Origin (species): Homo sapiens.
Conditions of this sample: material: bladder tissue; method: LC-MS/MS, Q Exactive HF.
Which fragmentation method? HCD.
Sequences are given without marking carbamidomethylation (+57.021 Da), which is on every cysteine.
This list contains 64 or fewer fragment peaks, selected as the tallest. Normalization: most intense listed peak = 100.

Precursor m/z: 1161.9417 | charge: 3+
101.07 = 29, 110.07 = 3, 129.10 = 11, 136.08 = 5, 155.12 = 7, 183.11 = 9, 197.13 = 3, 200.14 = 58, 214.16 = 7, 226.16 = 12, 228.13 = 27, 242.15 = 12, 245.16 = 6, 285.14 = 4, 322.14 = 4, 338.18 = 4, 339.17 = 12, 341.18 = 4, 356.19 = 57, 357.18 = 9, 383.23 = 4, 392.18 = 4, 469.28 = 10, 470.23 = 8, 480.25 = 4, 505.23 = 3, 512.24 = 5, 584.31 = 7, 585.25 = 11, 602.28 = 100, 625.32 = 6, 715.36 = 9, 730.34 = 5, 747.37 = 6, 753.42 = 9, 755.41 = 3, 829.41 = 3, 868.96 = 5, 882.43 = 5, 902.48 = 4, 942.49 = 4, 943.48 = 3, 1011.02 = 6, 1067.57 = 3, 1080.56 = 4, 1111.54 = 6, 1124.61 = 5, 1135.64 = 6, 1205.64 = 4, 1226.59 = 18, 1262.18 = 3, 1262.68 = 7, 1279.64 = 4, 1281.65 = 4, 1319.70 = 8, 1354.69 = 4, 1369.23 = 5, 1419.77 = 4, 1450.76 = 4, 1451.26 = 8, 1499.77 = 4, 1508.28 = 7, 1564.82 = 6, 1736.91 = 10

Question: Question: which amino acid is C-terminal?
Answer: Asparagine, i.e. N.

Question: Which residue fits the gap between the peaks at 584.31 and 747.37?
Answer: The distance between the peaks is 163.06, which fits the residue mass of tyrosine (Y), 163.06.

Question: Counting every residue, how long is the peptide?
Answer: Residue count: 30.

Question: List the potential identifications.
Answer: NLQLDYVDLYLIHFPVSVKPGEEVIPKDEN
Reliability: 99%

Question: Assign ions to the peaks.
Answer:
- y(4), 505.23
- y(5), 602.28
- y(6), 715.36
- y(8), 943.48
- y(11), 1226.59
- y(12), 1354.69
- y(16), 1736.91
- y(16)^2+, 868.96
- y(17)^2+, 942.49
- y(18)^2+, 1011.02
- y(19)^2+, 1067.57
- y(21)^2+, 1205.64
- y(22)^2+, 1262.18
- y(23)^2+, 1319.70
- y(24)^2+, 1369.23
- y(25)^2+, 1450.76
- y(26)^2+, 1508.28
- y(27)^2+, 1564.82
- b(2), 228.13
- b(3), 356.19
- b(4), 469.28
- b(5), 584.31
- b(6), 747.37
- y(5)-NH3, 585.25
- y(26)-NH3^2+, 1499.77
- b(3)-H2O, 338.18
- b(3)-NH3, 339.17
- b(6)-NH3, 730.34
- b(7)-NH3, 829.41
- a(2), 200.14
- internal-PV, 197.13
- internal-LQ-CO, 214.16
- internal-KP, 226.16
- internal-LQ, 242.15
- internal-HF, 285.14
- internal-PKD, 341.18
- internal-QLD, 357.18
- internal-PVSV, 383.23
- internal-LDY, 392.18
- internal-PKDE, 470.23
- internal-PGEEV, 512.24
- internal-PGEEVI, 625.32
- imm. Q, 101.07
- imm. H, 110.07
- imm. Y, 136.08
- y(22)^2+ isotope, 1262.68
- y(25)^2+ isotope, 1451.26

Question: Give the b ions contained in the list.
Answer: b2, b3, b4, b5 and b6.

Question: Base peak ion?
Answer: For m/z 602.28, the assignment is y(5): the last 5 residues (PKDEN), charge 1+.

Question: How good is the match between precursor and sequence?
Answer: The m/z calculates to 1161.9397, so the error is +1.7 ppm.